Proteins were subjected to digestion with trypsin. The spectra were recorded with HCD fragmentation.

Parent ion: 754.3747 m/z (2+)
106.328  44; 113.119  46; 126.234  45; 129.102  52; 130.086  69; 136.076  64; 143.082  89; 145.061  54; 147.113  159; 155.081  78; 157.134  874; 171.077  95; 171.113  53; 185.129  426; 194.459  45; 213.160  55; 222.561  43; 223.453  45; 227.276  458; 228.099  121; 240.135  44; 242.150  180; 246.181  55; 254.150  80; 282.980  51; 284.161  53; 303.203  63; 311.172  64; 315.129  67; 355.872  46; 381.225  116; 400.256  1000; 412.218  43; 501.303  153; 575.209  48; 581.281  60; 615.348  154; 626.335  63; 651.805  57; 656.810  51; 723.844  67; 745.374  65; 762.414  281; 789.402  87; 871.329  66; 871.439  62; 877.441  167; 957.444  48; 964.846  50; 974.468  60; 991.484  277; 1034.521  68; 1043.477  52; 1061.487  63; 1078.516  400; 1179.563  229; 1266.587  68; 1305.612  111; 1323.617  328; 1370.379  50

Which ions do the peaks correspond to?
129.102: y1-18, 130.086: y1-17, 145.061: int GS, 147.113: y1, 155.081: int PG, 157.134: a2, 171.113: int LG, 185.129: b2, 242.150: b3, 246.181: y2, 254.150: int PGV, 303.203: y3, 311.172: b4-18, 400.256: y4, 412.218: b5-18, 501.303: y5, 581.281: y11-18^2, 615.348: y6, 745.374: precursor-18^2, 762.414: y7, 877.441: y8, 991.484: y9, 1061.487: y10-17, 1078.516: y10, 1179.563: y11, 1266.587: y12, 1305.612: y13-18, 1323.617: y13

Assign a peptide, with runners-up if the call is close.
{"ALGSTSNDFNTPGVK": "99%"}

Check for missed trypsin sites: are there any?
The peptide contains none.